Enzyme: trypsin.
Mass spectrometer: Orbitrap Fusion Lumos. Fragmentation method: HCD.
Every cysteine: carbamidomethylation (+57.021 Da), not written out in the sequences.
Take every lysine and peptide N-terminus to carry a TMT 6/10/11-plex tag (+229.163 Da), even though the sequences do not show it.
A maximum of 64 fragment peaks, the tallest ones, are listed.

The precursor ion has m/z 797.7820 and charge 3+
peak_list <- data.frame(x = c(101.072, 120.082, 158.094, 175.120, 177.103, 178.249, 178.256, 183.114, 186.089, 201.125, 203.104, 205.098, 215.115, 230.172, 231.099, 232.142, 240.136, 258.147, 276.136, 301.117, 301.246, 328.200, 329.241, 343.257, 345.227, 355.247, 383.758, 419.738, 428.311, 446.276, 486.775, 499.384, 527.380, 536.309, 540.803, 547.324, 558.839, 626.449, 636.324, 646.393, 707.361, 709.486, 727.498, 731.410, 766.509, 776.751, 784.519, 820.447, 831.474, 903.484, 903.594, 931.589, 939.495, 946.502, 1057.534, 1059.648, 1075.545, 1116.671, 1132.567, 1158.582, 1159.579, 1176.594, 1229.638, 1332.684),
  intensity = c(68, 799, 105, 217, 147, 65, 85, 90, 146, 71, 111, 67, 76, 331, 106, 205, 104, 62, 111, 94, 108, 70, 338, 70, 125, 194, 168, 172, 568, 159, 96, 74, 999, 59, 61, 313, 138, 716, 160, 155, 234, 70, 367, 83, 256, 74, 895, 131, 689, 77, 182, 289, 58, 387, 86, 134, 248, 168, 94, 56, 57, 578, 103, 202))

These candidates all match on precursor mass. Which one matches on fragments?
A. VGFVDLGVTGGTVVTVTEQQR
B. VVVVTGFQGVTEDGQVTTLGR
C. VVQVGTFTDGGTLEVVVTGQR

Answer: B
The number of matched b and y ions is 2 for A, 20 for B and 3 for C.

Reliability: 99%
What each peak is: imm Q 101.07, imm F 120.08, y1-NH3 158.09, y1 175.12, int(GF-CO) 177.10, int(VT-H2O) 183.11, int(QG) 186.09, int(VT) 201.13, int(TT) 203.10, int(GF) 205.10, y2-NH3 215.12, intact tag 230.17, int(TE) 231.10, y2 232.14, int(VTG-H2O) 240.14, int(VTG) 258.15, int(FQ) 276.14, int(DGQ) 301.12, a1 301.25, y3-NH3 328.20, b1 329.24, y3 345.23, b2 428.31, y4 446.28, a3 499.38, b3 527.38, y5 547.32, b4 626.45, y6 646.39, b5-H2O 709.49, b5 727.50, b6-H2O 766.51, b6 784.52, y8 831.47, a7 903.59, b7 931.59, y9 946.50, y10-H2O 1057.53, b8 1059.65, y10 1075.55, b9 1116.67, y11-H2O 1158.58, y11-H2O 13C 1159.58, y11 1176.59, y13 1332.68